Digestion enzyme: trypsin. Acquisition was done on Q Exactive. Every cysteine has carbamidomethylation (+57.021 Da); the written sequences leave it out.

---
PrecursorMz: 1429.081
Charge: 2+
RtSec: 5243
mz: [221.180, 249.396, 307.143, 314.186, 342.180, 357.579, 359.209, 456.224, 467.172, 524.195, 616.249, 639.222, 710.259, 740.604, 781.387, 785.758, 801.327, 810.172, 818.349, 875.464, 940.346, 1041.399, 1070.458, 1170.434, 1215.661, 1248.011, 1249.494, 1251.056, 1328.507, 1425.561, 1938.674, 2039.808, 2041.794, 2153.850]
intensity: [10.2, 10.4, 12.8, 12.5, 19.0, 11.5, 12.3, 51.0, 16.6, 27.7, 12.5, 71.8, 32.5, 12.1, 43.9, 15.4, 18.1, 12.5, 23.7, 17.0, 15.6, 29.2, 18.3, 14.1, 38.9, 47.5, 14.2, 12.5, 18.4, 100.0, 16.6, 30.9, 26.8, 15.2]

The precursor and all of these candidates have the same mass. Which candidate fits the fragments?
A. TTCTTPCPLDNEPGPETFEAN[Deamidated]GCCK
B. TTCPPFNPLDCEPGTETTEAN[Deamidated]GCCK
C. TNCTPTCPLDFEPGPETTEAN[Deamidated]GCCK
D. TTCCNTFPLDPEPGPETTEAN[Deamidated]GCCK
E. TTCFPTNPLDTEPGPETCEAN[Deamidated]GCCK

The peptide is TTCPPFNPLDCEPGTETTEAN[Deamidated]GCCK (B). Number of matched b and y ions: 6 for A, 14 for B, 8 for C, 9 for D and 6 for E.

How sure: 0.99
Marked peaks: y2 = 307.14; y3 = 467.17; y4 = 524.20; y5 = 639.22; y6 = 710.26; y8 = 940.35; y9 = 1041.40; y10 = 1170.43; y12 = 1328.51; y13 = 1425.56; y18 = 2039.81; y19 = 2153.85; y22 2+ = 1248.01; b7 = 818.35; b7-NH3 = 801.33; internal PPF = 342.18; internal PPFN = 456.22